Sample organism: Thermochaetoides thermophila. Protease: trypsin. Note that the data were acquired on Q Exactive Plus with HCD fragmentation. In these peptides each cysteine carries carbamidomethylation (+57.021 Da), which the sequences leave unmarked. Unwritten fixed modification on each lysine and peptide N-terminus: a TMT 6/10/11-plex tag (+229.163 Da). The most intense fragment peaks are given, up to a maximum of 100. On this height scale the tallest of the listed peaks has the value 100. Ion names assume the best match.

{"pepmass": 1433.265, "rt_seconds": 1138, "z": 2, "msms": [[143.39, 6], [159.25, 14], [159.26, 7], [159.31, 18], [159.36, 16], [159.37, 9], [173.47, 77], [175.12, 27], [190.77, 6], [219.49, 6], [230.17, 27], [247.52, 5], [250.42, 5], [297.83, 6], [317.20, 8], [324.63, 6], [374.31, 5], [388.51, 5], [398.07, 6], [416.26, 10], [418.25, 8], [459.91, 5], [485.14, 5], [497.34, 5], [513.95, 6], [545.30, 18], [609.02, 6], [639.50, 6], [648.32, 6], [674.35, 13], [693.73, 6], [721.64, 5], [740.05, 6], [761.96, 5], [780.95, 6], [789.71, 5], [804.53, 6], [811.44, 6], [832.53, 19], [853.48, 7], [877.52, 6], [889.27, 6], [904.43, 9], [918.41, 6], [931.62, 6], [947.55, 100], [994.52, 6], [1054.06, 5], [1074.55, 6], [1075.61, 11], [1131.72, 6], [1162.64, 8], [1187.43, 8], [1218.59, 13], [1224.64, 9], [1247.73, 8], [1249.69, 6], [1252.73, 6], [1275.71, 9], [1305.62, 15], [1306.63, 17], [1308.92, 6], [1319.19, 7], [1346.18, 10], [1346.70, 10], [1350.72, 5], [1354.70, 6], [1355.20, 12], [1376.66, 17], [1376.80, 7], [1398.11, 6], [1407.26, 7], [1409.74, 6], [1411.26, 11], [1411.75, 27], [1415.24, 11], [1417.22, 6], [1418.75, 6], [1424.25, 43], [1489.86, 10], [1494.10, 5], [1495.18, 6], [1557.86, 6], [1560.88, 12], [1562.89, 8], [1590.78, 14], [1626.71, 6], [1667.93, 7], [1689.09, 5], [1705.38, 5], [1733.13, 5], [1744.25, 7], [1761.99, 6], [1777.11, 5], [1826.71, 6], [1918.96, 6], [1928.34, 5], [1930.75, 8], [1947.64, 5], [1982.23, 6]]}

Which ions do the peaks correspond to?
| m/z | ion |
|---|---|
| 175.12 | y1 |
| 230.17 | whole tag |
| 317.20 | b1 |
| 416.26 | y3 |
| 418.25 | b2 |
| 545.30 | y4 |
| 674.35 | y5 |
| 780.95 | b11++ |
| 804.53 | a4 |
| 832.53 | b4 |
| 904.43 | y7 |
| 947.55 | b5 |
| 1074.55 | y9 |
| 1075.61 | b6 |
| 1162.64 | b7 |
| 1218.59 | y11 |
| 1224.64 | y21++ |
| 1247.73 | a8 |
| 1275.71 | b8 |
| 1305.62 | y12 |
| 1306.63 | y12 iso1 |
| 1376.66 | y13 |
| 1376.80 | b9 |
| 1424.25 | precursor-H2O++ |
| 1489.86 | b10 |
| 1560.88 | b11 |
| 1590.78 | y15 |
| 1918.96 | y18 |

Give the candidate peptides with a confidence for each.
STGKDQSITIASGSGLTEEEIQR [0.99]

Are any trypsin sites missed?
1 in total, after K4.

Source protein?
Iron-sulfur cluster biogenesis chaperone, mitochondrial (CTHT_0033740, G0S5V3, Chaetomium thermophilum), residues 526 to 548.

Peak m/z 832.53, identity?
The signal at m/z 832.53 is annotated b4: the first 4 residues (STGK), charge 1+.